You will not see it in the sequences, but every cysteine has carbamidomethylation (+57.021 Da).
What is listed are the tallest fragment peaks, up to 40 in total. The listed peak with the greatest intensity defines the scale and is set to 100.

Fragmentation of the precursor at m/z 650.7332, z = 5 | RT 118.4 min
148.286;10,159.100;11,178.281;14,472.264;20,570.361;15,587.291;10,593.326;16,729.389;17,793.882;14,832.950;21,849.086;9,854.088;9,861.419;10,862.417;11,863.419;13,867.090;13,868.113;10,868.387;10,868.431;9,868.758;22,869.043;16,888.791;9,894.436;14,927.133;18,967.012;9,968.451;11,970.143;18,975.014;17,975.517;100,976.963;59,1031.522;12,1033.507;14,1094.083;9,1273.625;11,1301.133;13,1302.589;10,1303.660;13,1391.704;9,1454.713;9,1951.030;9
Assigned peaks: z1 +R = 159.100; z4 +EAL = 472.264; z5 +D = 587.291; z14++ = 793.882; z15++ +H = 862.417; z17++ +QT = 976.963; z18++ +L = 1033.507; z23+++ = 894.436; c5 = 570.361; c10++ = 593.326; c14++ = 832.950; c19+++ = 729.389; c23+++ = 888.791; c24+++ +D = 927.133; c25++ +E = 1454.713; c25+++ = 970.143; c27+++ +AL = 1031.522
Proposed sequence: ILTQPHFM(+15.99)ALLQTHDVVAHEVYSDEALR
Confidence: very likely
Mods: oxidation on M8
Chemical formula: C145H225N39O44S
Mass error: +0.2 ppm
Cleavages seen: 10 of 27

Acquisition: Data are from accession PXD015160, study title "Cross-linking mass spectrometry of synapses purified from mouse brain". The sample comes from Mus musculus. Synaptosomes cross-linked with 1 mM DSSO, urea denaturation, DTT/iodoacetamide, Lys-C and trypsin digestion, C18 desalting, SCX fractionation; C18 reversed-phase LC, Orbitrap Fusion CID-MS2-MS3-ETD-MS2. Conditions of this sample: material: hippocampal synaptosomes; treatment: DSSO cross-linking. Proteolysis: trypsin. Spectra from LTQ Orbitrap, fragmentation method ETD.